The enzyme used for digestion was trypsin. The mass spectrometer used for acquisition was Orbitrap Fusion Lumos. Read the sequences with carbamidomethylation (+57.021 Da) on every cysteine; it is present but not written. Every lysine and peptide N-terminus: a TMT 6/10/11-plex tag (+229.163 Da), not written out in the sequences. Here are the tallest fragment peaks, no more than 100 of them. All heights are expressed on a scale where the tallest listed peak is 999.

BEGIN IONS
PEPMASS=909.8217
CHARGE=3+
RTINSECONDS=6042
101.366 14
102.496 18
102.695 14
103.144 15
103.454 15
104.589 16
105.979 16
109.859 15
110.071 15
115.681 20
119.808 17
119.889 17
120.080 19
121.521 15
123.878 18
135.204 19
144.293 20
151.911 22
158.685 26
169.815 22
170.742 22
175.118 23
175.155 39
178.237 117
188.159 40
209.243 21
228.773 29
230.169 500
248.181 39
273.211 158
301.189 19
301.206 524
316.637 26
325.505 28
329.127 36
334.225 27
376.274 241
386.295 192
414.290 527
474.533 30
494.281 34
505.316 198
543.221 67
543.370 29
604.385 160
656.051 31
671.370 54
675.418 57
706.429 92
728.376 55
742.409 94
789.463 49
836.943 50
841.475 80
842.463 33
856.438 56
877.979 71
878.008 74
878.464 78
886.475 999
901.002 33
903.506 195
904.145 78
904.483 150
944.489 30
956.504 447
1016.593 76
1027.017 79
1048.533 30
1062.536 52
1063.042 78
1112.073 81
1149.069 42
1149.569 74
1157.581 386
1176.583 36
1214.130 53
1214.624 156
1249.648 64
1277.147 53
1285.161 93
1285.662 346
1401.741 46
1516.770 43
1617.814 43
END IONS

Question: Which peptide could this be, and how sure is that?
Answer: ALPCAVDVRDEQQINNAVEK (confidence 99%)

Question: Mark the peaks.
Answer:
230.169: tag ion
273.211: a1
301.206: b1
329.127: internal PCA
376.274: y1
386.295: a2
414.290: b2
505.316: y2
543.221: internal PCAVD
604.385: y3
671.370: b4
675.418: y4
728.376: b11^2
742.409: b5
789.463: y5
836.943: y12^2
841.475: b6
856.438: b13^2
886.475: y13^2
903.506: y6
904.145: prec-17^3
904.483: prec-17^3 M+1
956.504: b7
1016.593: y7
1027.017: b16^2
1062.536: b17^2
1063.042: b17^2 M+1
1112.073: b18^2
1149.069: y18-17^2
1149.569: y18-17^2 M+1
1157.581: y18^2
1176.583: b19^2
1214.130: y19^2
1401.741: y10
1516.770: y11

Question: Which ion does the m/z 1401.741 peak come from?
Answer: At m/z 1401.741 the ion is y10, which denotes the last 10 residues (EQQINNAVEK), charge 1+.

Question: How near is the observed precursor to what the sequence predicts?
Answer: The calculated m/z equals 909.8215; accordingly, the error equals +0.2 ppm.

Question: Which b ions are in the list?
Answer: b1, b2, b4, b5, b6, b7, b11, b13, b16, b17, b18 and b19.